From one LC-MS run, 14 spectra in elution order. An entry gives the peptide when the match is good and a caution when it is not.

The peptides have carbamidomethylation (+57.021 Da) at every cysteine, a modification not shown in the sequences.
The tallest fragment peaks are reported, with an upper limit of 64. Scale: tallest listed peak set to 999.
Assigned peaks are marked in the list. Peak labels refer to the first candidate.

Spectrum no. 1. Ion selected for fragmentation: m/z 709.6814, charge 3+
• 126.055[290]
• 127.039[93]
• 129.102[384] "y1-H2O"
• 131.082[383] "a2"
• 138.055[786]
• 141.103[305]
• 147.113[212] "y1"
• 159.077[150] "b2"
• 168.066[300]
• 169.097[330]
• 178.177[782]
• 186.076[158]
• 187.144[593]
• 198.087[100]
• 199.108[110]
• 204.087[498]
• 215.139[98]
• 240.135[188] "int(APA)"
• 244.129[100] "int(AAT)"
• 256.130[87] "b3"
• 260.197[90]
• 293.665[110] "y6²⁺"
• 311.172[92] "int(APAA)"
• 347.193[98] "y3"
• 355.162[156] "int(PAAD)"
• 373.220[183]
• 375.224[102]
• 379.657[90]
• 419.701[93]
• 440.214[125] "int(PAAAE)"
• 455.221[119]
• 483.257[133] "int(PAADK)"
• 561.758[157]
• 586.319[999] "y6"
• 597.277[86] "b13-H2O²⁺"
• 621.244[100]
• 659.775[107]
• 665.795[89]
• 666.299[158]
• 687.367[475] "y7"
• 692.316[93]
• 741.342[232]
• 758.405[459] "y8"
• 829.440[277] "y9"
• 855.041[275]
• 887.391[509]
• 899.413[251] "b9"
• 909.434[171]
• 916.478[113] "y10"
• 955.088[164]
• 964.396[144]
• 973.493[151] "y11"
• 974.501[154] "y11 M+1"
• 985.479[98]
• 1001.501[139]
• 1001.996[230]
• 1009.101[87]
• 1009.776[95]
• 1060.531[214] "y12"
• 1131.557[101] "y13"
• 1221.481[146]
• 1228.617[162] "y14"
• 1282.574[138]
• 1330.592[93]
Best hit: SAPAADKEEPASGSAATPAAAEK
Certainty: 99%

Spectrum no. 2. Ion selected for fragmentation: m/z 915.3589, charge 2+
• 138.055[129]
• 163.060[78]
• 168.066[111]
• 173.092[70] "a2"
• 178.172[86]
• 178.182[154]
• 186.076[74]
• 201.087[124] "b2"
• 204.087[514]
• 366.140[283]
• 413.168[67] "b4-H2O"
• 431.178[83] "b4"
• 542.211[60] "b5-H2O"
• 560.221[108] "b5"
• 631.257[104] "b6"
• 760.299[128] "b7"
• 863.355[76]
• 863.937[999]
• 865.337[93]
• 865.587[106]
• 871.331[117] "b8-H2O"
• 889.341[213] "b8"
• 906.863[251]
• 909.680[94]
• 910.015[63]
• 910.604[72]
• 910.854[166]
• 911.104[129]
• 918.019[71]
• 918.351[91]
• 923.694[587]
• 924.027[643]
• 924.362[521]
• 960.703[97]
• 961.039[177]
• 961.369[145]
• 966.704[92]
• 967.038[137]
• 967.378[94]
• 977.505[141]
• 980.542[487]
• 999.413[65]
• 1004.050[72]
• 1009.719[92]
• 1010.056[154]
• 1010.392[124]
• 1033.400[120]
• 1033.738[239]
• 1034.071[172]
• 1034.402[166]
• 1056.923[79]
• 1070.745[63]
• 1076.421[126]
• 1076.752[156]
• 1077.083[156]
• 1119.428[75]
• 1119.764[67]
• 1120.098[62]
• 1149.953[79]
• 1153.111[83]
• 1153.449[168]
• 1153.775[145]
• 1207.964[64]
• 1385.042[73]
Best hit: AETEEAEEPEEDGEEH
Certainty: 65%

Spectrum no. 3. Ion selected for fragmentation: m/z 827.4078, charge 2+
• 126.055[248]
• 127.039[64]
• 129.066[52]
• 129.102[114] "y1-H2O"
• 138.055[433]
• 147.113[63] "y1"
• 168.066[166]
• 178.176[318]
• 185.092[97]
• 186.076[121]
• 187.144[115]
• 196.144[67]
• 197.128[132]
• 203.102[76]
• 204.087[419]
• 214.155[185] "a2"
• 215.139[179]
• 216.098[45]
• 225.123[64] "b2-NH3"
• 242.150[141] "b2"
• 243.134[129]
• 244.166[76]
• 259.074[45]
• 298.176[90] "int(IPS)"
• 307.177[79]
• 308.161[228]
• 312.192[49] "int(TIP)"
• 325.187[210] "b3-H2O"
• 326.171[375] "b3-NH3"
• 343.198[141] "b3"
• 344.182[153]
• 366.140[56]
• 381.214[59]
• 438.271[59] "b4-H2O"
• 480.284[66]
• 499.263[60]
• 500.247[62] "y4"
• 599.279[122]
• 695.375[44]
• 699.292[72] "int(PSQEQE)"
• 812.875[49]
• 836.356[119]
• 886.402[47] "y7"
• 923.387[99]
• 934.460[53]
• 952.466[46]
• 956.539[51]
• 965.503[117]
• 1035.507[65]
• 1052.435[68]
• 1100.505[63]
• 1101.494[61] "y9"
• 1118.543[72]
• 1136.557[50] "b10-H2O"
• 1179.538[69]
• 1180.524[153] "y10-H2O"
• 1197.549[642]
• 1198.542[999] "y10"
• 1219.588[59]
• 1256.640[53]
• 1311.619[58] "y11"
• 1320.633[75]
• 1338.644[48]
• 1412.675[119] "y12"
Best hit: QITIPSQEQEHSQ[+0.9840]K
Certainty: 65%
Other candidates: QITIPSQEQ[+0.9840]EHSQK (15%); QITIPSQEQEHSQK at M+1 (15%)

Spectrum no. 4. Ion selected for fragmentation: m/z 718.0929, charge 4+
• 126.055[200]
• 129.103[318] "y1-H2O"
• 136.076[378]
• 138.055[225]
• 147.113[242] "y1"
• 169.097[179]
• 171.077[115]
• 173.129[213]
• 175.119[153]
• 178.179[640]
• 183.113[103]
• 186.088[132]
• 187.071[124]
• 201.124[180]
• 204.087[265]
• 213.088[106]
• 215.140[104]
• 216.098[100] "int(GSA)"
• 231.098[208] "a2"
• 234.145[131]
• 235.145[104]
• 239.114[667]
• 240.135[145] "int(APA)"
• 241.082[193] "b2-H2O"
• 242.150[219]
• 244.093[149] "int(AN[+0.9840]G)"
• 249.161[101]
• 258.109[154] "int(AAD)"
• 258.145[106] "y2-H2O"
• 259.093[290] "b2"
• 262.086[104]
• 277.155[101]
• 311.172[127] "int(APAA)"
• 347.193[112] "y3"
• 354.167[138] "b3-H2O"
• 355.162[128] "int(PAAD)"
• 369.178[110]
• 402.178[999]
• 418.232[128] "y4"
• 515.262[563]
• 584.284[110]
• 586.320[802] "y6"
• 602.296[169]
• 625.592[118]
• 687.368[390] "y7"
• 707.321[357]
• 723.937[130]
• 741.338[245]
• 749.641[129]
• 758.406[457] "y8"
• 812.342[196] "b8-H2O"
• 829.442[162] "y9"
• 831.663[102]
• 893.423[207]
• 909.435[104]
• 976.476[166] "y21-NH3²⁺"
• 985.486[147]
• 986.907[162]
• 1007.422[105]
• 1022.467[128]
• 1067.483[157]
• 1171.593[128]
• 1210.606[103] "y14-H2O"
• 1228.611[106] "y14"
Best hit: EELQAN[+0.9840]GSAPAADKEEPASGSAATPAAAEK
Certainty: 75%
Other candidates: EELQ[+0.9840]ANGSAPAADKEEPASGSAATPAAAEK (5%)

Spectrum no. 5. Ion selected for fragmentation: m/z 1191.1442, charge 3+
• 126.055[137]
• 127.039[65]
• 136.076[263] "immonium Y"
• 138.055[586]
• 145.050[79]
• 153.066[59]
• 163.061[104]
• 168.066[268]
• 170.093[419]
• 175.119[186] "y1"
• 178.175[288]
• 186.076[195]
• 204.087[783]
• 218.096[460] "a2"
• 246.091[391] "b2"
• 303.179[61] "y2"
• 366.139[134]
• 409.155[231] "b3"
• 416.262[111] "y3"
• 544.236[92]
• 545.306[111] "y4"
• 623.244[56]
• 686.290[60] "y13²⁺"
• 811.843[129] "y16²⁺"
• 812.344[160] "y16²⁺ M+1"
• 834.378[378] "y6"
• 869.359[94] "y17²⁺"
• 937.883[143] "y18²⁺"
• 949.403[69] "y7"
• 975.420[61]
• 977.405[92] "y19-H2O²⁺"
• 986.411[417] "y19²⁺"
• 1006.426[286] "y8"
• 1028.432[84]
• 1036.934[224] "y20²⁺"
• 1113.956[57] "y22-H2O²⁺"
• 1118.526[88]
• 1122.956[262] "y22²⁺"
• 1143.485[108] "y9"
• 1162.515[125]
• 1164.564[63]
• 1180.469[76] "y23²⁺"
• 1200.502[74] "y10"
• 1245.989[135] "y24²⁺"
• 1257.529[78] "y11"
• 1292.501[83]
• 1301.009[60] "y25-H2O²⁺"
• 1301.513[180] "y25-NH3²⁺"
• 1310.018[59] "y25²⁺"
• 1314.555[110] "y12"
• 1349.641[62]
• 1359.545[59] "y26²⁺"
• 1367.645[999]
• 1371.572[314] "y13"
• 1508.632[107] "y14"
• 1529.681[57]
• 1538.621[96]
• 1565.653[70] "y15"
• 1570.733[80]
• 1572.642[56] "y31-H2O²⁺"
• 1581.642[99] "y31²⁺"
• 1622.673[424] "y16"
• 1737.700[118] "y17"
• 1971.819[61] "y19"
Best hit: NMYSGGENVQMN[+0.9840]GDTPHDGGHGGGGHGDCEELQR at M+1
Certainty: 70%
Other candidates: NMYSGGEN[+0.9840]VQMN[+0.9840]GDTPHDGGHGGGGHGDCEELQR (15%)

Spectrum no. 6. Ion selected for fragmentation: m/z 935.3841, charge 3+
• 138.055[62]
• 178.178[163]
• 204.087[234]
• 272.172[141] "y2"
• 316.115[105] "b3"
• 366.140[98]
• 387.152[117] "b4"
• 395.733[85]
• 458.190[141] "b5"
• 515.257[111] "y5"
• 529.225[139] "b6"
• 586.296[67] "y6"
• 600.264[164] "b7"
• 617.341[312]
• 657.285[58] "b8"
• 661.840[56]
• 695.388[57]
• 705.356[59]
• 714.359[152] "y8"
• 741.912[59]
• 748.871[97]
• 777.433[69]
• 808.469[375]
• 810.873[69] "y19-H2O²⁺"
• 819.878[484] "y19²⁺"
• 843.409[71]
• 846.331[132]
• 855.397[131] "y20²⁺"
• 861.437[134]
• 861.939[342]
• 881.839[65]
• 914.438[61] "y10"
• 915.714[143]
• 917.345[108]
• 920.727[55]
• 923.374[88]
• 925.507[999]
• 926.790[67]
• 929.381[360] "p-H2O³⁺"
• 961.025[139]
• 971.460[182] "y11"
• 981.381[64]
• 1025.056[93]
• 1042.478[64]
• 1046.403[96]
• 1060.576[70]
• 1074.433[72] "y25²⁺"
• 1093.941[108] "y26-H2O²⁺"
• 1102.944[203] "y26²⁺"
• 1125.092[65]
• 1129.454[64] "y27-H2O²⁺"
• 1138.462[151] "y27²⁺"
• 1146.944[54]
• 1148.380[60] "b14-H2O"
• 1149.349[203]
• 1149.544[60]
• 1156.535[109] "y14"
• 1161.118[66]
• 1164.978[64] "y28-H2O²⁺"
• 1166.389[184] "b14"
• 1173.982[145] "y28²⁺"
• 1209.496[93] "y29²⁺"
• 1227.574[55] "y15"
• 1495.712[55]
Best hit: DEAAAAAGGEGAAAPGEQAGGAGAEGAAGGEPR and an iron(III) ion in place of three protons (+52.911 Da), position not fixed by the fragments
Certainty: 90%

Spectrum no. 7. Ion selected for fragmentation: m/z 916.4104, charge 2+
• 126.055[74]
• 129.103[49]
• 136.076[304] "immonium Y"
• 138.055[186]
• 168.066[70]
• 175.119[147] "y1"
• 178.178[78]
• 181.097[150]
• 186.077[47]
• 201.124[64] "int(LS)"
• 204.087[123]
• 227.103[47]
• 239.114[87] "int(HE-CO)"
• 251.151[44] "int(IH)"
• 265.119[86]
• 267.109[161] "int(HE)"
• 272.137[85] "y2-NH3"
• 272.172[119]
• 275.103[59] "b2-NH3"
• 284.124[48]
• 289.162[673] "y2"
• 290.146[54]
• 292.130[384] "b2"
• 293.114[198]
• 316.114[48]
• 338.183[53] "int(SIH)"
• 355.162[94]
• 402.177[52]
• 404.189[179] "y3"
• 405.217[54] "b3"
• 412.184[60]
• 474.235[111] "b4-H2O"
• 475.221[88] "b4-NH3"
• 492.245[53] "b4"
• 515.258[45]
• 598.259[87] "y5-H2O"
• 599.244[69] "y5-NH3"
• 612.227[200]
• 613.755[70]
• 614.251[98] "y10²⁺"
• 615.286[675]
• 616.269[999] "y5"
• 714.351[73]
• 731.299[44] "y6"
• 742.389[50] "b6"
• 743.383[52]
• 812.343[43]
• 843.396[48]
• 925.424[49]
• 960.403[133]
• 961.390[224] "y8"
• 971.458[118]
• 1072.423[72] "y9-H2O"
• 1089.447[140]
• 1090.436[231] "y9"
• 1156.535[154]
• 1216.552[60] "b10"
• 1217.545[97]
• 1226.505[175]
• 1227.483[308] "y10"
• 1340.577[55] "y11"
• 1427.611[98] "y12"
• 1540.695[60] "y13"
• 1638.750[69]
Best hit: YQLSIHETEDPN[+0.9840]DNR
Certainty: 98%

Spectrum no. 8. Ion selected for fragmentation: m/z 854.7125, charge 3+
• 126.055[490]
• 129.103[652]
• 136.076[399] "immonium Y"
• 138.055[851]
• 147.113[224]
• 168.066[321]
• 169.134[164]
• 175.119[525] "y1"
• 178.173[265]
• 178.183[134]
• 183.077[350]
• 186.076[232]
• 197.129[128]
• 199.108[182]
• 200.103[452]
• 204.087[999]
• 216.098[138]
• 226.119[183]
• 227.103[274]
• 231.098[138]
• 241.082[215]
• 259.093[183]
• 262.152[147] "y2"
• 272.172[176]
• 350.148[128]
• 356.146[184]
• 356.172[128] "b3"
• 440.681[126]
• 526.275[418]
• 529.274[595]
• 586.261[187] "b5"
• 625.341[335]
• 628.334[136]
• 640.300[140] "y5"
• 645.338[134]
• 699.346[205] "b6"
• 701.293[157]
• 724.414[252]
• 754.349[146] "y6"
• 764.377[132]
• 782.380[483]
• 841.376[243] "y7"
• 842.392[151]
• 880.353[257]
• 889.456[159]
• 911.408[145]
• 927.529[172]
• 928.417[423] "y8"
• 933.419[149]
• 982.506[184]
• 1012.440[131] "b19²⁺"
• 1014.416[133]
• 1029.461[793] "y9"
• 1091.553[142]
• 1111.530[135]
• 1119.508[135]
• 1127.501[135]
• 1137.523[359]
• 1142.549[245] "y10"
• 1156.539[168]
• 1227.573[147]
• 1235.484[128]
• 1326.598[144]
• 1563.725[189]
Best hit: AFHTEISSSEN[+0.9840]N[+0.9840]TLTSSNTYNSR
Certainty: 75%
Other candidates: AFHTEISSSEN[+0.9840]NTLTSSNTYNSR at M+1 (10%); AFHTEISSSENN[+0.9840]TLTSSNTYNSR at M+1 (10%)

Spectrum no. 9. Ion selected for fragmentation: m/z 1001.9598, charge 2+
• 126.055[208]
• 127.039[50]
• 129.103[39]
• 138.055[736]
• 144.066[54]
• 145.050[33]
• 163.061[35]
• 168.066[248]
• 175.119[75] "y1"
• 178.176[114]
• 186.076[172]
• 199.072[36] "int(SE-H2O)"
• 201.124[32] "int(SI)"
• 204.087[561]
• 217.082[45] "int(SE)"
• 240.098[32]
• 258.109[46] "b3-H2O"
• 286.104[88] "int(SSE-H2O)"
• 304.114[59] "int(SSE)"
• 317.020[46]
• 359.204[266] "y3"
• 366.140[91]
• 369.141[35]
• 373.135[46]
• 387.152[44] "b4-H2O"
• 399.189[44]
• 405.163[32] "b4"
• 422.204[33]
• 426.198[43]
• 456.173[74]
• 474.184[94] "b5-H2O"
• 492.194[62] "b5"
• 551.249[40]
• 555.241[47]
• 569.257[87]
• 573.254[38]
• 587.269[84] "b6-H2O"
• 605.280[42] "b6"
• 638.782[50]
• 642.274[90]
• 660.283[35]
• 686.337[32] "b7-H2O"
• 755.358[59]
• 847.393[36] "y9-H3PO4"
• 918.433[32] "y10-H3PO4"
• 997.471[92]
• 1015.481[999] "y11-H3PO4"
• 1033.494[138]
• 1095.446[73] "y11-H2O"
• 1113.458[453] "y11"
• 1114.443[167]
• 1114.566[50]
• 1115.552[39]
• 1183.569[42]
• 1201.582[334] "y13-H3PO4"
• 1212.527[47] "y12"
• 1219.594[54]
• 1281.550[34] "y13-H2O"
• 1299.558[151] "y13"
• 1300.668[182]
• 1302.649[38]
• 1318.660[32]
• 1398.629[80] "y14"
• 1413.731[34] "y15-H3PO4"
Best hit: TSSESIVSVPASSTSGS[+79.9663]PSR
Certainty: 65%
Other candidates: TSSESIVSVPASSTS[+79.9663]GSPSR (10%); TSSESIVSVPASS[+79.9663]TSGSPSR (10%); TSSESIVSVPAS[+79.9663]STSGSPSR (5%)

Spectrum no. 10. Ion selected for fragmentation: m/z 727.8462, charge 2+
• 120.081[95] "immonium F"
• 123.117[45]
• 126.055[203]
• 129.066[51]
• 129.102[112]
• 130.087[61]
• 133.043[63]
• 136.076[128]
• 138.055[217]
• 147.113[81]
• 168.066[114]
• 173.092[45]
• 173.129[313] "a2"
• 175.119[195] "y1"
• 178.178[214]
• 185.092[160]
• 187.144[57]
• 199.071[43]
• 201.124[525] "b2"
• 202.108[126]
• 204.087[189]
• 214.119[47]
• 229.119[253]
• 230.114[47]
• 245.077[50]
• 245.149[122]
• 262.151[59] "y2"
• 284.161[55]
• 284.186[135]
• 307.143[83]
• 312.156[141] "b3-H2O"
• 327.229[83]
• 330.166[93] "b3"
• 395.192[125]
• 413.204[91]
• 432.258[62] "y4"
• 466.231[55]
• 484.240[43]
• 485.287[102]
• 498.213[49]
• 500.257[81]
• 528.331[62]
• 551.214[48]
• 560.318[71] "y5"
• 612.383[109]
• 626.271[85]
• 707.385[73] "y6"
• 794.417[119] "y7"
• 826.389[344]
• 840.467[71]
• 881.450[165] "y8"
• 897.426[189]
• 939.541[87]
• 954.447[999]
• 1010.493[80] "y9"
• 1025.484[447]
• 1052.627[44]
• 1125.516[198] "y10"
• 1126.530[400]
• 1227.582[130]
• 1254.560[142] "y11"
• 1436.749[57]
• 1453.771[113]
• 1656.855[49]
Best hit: SLEDESSFQAVSR
Certainty: 99%

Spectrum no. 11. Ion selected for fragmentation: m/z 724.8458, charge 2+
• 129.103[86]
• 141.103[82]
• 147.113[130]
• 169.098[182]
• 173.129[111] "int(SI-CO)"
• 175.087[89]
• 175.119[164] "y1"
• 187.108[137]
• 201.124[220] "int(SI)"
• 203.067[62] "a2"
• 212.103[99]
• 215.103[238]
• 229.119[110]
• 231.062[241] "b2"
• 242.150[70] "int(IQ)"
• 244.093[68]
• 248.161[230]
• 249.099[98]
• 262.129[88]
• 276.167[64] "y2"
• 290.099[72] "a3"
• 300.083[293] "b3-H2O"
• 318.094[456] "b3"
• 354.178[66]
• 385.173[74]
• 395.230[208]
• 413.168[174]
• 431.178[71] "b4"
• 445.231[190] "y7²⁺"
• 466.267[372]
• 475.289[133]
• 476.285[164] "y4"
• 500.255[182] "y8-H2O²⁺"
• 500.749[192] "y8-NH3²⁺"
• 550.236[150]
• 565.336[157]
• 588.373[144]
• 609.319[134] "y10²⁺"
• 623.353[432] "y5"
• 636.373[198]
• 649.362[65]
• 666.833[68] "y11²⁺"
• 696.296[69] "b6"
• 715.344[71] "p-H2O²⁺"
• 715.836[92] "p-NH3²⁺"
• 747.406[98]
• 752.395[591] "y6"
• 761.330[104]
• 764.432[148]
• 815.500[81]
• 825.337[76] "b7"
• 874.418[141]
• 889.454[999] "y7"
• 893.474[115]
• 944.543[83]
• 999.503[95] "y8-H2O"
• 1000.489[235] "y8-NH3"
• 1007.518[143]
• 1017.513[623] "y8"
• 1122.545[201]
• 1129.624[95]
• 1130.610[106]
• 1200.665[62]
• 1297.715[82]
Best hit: DN[+0.9840]SIQHEFSLTR at M+1
Certainty: 90%

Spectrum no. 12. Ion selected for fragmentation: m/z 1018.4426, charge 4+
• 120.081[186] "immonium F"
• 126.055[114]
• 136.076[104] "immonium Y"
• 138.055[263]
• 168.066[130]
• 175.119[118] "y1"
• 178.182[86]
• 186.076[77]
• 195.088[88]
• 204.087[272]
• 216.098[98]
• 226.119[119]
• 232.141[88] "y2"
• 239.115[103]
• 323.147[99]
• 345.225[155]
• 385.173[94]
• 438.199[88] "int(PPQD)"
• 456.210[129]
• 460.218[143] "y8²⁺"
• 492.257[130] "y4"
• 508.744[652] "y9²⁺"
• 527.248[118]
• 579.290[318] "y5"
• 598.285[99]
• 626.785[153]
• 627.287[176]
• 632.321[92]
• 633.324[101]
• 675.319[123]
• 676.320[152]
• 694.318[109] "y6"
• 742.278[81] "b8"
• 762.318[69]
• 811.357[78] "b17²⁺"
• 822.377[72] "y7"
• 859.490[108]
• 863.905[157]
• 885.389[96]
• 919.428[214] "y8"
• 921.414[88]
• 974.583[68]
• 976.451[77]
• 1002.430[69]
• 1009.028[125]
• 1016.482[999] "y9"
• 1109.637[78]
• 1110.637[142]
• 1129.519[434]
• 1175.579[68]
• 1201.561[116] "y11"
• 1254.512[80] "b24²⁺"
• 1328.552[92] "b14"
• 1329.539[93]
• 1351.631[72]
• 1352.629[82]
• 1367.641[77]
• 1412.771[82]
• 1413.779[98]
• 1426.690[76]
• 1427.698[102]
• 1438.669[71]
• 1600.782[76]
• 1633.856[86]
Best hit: DNSGSHGSPTSGMLHGVFFSCN[+0.9840]TEFNTGQPPQDSPYGR
Certainty: 20%
Other candidates: DN[+0.9840]SGSHGSPTSGMLHGVFFSCNTEFNTGQPPQDSPYGR (15%); DNSGSHGSPTSGMLHGVFFSCNTEFN[+0.9840]TGQPPQDSPYGR (5%)

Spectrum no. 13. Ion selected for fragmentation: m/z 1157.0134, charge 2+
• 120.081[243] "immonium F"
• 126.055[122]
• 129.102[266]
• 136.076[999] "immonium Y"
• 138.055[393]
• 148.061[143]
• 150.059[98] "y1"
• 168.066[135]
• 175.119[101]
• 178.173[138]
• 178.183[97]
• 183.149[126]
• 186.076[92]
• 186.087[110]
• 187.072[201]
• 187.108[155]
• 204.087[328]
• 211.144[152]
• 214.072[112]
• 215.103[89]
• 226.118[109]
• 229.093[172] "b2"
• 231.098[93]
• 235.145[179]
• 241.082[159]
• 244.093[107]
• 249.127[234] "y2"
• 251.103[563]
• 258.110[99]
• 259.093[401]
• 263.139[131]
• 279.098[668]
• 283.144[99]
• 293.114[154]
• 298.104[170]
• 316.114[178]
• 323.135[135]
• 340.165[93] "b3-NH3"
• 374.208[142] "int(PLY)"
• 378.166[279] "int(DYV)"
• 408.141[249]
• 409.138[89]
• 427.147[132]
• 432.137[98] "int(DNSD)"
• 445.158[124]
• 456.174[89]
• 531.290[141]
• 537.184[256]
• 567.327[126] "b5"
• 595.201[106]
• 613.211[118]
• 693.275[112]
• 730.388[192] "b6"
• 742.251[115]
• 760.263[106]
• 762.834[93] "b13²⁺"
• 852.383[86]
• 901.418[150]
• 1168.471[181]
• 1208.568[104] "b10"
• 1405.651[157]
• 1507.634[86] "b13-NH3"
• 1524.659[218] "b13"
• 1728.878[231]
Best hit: NNKPLYSFEDNSDYVYDVM
Certainty: 90%

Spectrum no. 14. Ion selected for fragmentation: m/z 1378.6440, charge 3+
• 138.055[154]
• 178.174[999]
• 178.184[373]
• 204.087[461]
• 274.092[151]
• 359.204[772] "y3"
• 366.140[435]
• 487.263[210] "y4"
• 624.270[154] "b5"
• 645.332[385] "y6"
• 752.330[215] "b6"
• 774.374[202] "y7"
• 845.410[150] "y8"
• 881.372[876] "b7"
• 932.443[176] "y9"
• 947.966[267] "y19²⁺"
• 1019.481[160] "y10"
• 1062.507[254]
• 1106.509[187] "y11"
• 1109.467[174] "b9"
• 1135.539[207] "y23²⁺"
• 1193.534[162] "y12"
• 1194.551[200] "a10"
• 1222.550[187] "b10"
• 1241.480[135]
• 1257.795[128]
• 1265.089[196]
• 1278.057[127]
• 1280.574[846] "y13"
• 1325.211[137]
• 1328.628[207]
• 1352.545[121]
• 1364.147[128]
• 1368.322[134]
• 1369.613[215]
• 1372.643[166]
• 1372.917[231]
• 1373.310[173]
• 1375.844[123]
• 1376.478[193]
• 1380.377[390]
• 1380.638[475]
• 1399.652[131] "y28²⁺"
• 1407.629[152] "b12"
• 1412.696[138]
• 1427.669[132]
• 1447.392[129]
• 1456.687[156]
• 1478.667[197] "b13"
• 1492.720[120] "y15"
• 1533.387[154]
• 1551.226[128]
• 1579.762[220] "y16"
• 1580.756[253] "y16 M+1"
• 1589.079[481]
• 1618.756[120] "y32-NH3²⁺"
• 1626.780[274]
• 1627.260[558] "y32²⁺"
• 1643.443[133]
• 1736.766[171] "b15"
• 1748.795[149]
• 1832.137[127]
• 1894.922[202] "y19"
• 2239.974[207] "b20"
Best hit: MYTDIQEPMLNAAQ[+0.9840]EQFGGNPFASLVSSSSSAEGTQPSR
Certainty: 40%
Other candidates: MYTDIQEPMLNAAQEQ[+0.9840]FGGNPFASLVSSSSSAEGTQPSR (35%); MYTDIQEPMLNAAQEQFGGN[+0.9840]PFASLVSSSSSAEGTQPSR (10%); MYTDIQEPMLNAAQEQFGGNPFASLVSSSSSAEGTQPSR at M+1 (10%)

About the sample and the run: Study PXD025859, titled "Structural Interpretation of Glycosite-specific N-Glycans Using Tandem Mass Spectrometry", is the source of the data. Experimental condition: organism: Mus musculus; material: brain; treatment: hexosaminidase. Proteins were proteolysed with trypsin. Measured on Orbitrap Fusion Lumos (HCD).